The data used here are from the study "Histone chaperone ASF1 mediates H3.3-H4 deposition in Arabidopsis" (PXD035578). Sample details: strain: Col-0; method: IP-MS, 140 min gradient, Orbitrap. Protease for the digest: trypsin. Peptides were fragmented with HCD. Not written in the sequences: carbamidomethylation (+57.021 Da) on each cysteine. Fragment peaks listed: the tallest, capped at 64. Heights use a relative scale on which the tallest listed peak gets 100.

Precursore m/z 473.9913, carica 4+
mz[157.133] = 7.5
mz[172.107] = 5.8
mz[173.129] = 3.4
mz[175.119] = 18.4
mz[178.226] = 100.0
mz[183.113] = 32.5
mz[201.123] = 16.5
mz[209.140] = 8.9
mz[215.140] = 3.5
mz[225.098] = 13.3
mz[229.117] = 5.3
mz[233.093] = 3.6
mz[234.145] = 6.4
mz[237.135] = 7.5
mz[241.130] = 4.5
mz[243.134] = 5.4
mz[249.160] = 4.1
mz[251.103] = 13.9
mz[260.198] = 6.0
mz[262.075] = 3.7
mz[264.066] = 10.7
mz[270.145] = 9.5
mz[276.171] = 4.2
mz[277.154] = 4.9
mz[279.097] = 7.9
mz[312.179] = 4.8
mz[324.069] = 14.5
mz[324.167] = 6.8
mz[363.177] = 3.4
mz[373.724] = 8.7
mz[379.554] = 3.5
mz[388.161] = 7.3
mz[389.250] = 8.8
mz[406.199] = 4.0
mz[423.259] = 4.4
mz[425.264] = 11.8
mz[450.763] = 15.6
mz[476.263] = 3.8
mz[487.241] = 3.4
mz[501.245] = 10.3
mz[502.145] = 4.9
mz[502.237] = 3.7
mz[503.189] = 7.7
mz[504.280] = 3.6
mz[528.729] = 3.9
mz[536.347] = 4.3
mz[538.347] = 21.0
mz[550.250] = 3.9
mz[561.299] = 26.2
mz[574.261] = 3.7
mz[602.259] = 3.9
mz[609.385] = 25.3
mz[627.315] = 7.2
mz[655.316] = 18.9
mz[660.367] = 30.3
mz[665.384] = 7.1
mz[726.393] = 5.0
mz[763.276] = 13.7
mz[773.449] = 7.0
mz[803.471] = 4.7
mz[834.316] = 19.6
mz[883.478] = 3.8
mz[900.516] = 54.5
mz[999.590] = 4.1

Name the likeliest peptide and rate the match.
EVYDYSHVPGHAILHR
Match probability: 99%
Competing matches: n/a

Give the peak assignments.
y1 (175.119); y2 (312.179); y3 (425.264); y4 (538.347); y5 (609.385); y6²⁺ (373.724); y7 (803.471); y8 (900.516); y8²⁺ (450.763); y9 (999.590); y10³⁺ (379.554); b2 (229.117); b10²⁺ (574.261); y8-NH3 (883.478); a2 (201.123); internal-SHV (324.167); internal-PGHA (363.177); internal-YSH (388.161); internal-PGHAI (476.263); internal-DYSH (503.189)

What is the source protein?
2-oxoglutarate and iron-dependent oxygenase domain-containing protein ICU11 (ICU11, Q3ED68), residues 300 to 315; the same sequence is also encoded elsewhere (other genes: 2).

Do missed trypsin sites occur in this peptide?
Missed sites: 0.